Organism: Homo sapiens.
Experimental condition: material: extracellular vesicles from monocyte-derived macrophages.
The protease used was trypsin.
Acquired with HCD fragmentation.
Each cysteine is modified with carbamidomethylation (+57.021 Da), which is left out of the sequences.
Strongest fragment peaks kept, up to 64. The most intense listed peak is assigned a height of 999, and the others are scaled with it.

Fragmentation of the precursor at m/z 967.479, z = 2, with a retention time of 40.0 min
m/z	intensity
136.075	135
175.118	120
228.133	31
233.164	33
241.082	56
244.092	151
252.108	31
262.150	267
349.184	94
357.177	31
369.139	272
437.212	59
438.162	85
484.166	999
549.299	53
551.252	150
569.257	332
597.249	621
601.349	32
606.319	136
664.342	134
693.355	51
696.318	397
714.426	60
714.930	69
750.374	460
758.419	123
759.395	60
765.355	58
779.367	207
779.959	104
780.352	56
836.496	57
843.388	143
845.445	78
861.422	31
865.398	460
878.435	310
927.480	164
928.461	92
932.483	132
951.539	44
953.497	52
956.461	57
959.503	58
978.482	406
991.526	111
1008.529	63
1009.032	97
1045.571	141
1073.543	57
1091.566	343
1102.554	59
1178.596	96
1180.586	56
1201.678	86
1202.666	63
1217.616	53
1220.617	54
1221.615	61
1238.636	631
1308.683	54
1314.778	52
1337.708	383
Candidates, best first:
1. (pyro)-QEQDIVFLIDGSGSISSR, 0.99
Modifications: cyclisation to pyroglutamate on the N-terminus; Molecular formula: C83H132N22O31; Monoisotopic mass: 1932.9429 Da; Intensity explained: 66%; Bond coverage: 15 of 17; Observed mass: 1932.943 Da; Stretches of unproven order: Q1-E2, S14-I15
Peak assignments:
mz,ion
175.118,y1
241.082,b2
244.092,int(QD)
262.150,y2
349.184,y3
357.177,int(QDI)
369.139,b3
484.166,b4
549.299,y5
569.257,a5
597.249,b5
606.319,y6
693.355,y7
696.318,b6
750.374,y8
843.388,b7
865.398,y9
956.461,b8
978.482,y10
1091.566,y11
1220.617,y12-H2O
1221.615,y12-NH3
1238.636,y12
1337.708,y13